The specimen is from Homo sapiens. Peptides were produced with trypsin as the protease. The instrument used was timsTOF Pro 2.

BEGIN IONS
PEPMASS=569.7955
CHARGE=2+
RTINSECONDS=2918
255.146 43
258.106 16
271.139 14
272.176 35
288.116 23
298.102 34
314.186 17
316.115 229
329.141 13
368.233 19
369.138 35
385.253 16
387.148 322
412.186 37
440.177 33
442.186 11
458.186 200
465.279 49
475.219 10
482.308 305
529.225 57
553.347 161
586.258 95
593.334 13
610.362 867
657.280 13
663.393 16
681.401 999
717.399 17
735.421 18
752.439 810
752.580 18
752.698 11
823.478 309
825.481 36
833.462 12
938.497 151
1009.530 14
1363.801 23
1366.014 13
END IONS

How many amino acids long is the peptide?
Residues: 12.

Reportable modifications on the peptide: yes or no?
Yes. Modification entry: acetylation on the N-terminus.

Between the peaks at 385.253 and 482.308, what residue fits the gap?
Between the peaks lies a gap of 97.055, matching proline (P), for which the residue mass is 97.053.

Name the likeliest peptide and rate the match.
1. [Acetyl]-SADAAAGAPLPR (0.99)

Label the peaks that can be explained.
255.146: y2-NH3, 258.106: int(ADA), 271.139: int(AAAG), 272.176: y2, 288.116: a3, 298.102: b3-H2O, 316.115: b3, 368.233: y3-NH3, 369.138: b4-H2O, 385.253: y3, 387.148: b4, 440.177: b5-H2O, 458.186: b5, 465.279: y4-NH3, 482.308: y4, 529.225: b6, 553.347: y5, 586.258: b7, 593.334: y6-NH3, 610.362: y6, 657.280: b8, 681.401: y7, 735.421: y8-NH3, 752.439: y8, 823.478: y9, 938.497: y10, 1009.530: y11